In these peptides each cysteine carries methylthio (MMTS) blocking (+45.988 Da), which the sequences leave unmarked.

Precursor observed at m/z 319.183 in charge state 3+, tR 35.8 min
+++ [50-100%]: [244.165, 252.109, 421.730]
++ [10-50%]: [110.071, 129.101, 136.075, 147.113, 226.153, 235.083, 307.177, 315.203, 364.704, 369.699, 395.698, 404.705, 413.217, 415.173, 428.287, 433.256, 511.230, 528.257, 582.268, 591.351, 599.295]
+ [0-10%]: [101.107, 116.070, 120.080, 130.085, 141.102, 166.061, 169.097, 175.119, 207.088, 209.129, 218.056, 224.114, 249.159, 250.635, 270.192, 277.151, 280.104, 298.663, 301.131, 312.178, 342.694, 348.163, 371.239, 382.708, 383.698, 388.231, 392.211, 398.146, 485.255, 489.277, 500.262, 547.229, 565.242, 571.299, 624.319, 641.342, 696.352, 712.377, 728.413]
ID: INHYLAPK (very strong)
Modifications: none | Cleavages seen: 7 of 7 | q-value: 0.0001 | Residues whose order the peaks leave open: none
Assigned peaks: 147.113 y1, 244.165 y2, 315.203 y3, 428.287 y4, 591.351 y5, 728.413 y6, 364.704 y6²⁺, 421.730 y7²⁺, 528.257 b4, 641.342 b5, 712.377 b6, 129.101 y1-H2O, 130.085 y1-NH3, 226.153 y2-H2O, 413.217 y7-NH3²⁺, 348.163 b3-NH3, 511.230 b4-NH3, 624.319 b5-NH3, 500.262 a4, 141.102 AP-CO internal, 169.097 AP internal, 224.114 NH-CO internal, 252.109 NH internal, 301.131 HY internal, 415.173 NHY internal, 101.107 immonium K, 110.071 immonium H, 136.075 immonium Y

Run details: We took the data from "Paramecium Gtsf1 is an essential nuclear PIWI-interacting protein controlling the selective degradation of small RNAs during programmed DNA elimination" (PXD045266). The sample material stems from Paramecium triaurelia. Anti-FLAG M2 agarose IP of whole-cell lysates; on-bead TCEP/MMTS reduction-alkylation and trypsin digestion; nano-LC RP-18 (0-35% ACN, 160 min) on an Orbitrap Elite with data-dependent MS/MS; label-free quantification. Experimental condition: strain: 51; material: whole cells; time: about 1.5 h before onset of autogamy; extract: anti-FLAG immunoprecipitation. Protein digestion was performed with trypsin. Acquired on LTQ Orbitrap Elite.